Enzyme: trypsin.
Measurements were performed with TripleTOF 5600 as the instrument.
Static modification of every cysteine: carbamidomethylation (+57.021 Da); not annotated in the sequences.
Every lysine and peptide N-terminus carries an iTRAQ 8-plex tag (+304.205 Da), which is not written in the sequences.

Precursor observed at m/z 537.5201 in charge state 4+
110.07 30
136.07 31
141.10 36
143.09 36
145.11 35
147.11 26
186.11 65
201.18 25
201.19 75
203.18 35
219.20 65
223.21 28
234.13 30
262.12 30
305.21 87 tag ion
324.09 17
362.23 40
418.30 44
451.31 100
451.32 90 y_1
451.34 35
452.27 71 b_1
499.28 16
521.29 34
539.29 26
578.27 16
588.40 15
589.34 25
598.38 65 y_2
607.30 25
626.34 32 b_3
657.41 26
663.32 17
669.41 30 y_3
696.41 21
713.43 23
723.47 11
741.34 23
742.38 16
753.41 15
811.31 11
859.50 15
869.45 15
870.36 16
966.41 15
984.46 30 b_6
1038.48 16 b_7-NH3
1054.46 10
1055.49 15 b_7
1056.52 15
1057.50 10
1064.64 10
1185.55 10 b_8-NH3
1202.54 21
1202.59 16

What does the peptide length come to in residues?
The peptide has 13 residues.

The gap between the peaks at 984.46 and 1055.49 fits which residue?
The match is alanine (A): gap 71.03, residue mass 71.04.

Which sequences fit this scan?
1) FSSDENAFFEAFK (99%)

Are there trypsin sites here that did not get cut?
Count: 0.